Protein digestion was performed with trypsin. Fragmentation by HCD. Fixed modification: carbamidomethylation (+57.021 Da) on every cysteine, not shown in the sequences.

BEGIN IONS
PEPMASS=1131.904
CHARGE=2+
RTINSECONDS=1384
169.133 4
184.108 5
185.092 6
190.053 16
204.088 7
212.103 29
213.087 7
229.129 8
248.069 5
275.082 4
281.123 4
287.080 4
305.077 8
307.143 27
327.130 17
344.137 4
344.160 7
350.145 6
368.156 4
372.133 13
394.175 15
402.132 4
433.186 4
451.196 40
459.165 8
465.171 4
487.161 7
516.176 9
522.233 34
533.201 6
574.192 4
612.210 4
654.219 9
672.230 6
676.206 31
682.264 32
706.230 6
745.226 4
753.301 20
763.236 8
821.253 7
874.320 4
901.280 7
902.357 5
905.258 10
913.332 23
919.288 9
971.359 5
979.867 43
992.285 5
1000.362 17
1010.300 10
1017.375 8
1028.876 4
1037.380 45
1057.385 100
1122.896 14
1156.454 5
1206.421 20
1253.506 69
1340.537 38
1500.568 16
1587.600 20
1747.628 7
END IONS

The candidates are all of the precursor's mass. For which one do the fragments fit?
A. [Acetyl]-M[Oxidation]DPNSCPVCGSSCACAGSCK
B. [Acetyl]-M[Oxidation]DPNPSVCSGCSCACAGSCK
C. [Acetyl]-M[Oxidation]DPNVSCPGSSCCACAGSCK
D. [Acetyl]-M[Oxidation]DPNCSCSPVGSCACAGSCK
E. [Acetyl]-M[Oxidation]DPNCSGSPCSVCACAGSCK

[Acetyl]-M[Oxidation]DPNCSCSPVGSCACAGSCK, labeled D. b and y ions that find a matching peak: 18 for A, 16 for B, 15 for C, 26 for D and 19 for E.

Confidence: 0.99
Assignments: [(1057.385, "y10"), (1253.506, "y12"), (1037.380, "y19^2+"), (979.867, "y18^2+"), (451.196, "y4"), (1340.537, "y13"), (522.233, "y5"), (682.264, "y6"), (676.206, "b5"), (212.103, "int(PN)"), (307.143, "y2"), (913.332, "y8"), (753.301, "y7"), (1587.600, "y15"), (1206.421, "b10"), (327.130, "int(DPN)"), (1000.362, "y9"), (190.053, "b1"), (1500.568, "y14"), (394.175, "y3"), (1122.896, "precursor-18^2+"), (372.133, "int(PNC)"), (905.258, "b7-18"), (1010.300, "b8"), (516.176, "b4"), (763.236, "b6"), (305.077, "b2"), (459.165, "int(PNCS)"), (213.087, "int(DP)"), (487.161, "int(DPNC)"), (1747.628, "y16"), (185.092, "int(SP)"), (706.230, "int(PNCSCS)"), (248.069, "int(CS)"), (1156.454, "y11"), (992.285, "b8-18"), (971.359, "y18-17^2+"), (184.108, "int(PN-28)"), (433.186, "y4-18"), (745.226, "b6-18"), (402.132, "b3"), (612.210, "b5-64"), (275.082, "int(NC)"), (874.320, "y16^2+"), (1028.876, "y19-17^2+")]